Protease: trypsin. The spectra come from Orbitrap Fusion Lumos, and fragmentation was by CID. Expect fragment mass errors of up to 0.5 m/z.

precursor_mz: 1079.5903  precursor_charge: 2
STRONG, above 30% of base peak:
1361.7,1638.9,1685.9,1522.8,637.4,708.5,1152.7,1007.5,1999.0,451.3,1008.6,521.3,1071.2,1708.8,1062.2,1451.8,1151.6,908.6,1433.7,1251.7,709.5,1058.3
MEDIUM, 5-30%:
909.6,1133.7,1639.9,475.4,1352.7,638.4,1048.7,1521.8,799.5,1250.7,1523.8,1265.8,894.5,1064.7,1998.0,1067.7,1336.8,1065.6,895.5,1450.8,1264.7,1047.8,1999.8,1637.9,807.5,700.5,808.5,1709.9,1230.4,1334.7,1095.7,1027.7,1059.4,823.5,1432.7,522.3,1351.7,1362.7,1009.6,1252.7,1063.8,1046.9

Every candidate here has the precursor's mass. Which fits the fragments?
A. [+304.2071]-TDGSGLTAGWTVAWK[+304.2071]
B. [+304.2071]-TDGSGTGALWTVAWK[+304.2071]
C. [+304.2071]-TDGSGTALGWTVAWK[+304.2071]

(C)
Matches (b and y ions) = 14 for A, 13 for B and 17 for C.

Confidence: 99%
Interpreted peaks: y1 +K[+304.2071] (451.3), y2 +W (637.4), y3 +A (708.5), y4 +V (807.5), y5 +T (908.6), y7 +GW (1151.6), y8 +L (1264.7), y13 (1637.9), b2 +[+304.2071]-TD (521.3), b6 (823.5), b7 +A (894.5), b8 +L (1007.5), b9 +G (1064.7), b10 +W (1250.7), b11 +T (1351.7), b12 +V (1450.8), b13 +A (1521.8), y7-H2O (1133.7), b12-H2O (1432.7), b2 13C (522.3), y2 13C (638.4), y3 13C (709.5)